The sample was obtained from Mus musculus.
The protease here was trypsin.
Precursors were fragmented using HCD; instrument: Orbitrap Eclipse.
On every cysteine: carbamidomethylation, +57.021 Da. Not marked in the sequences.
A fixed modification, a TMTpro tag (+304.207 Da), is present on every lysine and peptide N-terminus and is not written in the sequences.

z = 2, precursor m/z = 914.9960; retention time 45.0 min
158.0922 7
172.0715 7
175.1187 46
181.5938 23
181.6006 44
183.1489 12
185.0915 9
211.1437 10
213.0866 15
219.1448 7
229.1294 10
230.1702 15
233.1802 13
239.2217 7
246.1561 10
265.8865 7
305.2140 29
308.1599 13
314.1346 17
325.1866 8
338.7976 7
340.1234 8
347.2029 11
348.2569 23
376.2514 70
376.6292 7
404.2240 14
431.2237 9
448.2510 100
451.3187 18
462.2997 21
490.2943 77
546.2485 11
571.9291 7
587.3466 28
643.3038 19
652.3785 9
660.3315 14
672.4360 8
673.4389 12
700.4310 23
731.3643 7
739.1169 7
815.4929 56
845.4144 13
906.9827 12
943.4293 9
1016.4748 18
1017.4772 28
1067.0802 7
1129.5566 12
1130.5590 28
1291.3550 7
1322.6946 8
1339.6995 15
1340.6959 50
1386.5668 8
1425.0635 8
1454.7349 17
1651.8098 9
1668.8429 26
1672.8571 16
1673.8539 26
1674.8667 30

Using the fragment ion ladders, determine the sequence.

The neutral mass is 1827.977 Da for the 2+ precursor at m/z 914.9960.

From a start of water plus a proton (19.018), the y ions read from the C-terminal end:
y1 175.1187: +156.1009 = R
y2 246.1561: +71.0374 = A
y3 347.2029: +101.0468 = T
y4 448.2510: +101.0481 = T
y6 660.3315: +212.0805 = a gap that fits D + P (order open)
y7 731.3643: +71.0328 = A
y 845.4144: +114.0501 = a gap consistent with N, or G + G
y 1016.4748: +171.0604 = a gap that fits G + N (order open)
y 1129.5566: +113.0818 = L/I
y 1339.6995: +210.1429 = a gap that fits L/I + P (order open)
How far from the last y ion to MH+? 489.29 = a gap that fits A + N, or G + Q, after taking off the terminal +304.21 (order open)

b ladder, read from the N-terminal end, beginning with a proton (1.007):
b1 376.2514: +375.2441 = A with the terminal +304.21
b2 490.2943: +114.0429 = N
b3 587.3466: +97.0523 = P
b4 700.4310: +113.0844 = L/I

So far the sequence reads ANPLL[gap 171.0604][gap 114.0501]A[gap 212.0805]TTAR, with masses in place of the unread parts. Any L could be I.

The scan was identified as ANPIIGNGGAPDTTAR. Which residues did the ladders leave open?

171.0604 Da is GN, whose residues add up to 171.064.
114.0501 Da is GG, whose residues add up to 114.043.
212.0805 Da is PD, whose residues add up to 212.080.
Calculated mass 1827.976 Da; observed 1827.977 Da.

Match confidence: 99%
Explained peaks:
175.1187 → y1
246.1561 → y2
347.2029 → y3
448.2510 → y4
660.3315 → y6
731.3643 → y7
845.4144 → y9
1016.4748 → y11
1129.5566 → y12
1339.6995 → y14
376.2514 → b1
490.2943 → b2
587.3466 → b3
700.4310 → b4
158.0922 → y1-NH3
229.1294 → y2-NH3
431.2237 → y4-NH3
546.2485 → y5-NH3
643.3038 → y6-NH3
348.2569 → a1
462.2997 → a2
672.4360 → a4
172.0715 → internal GN
183.1489 → internal PI-CO
185.0915 → internal PD-CO
211.1437 → internal PI
213.0866 → internal PD
314.1346 → internal PDT
325.1866 → internal NPI
305.2140 → tag ion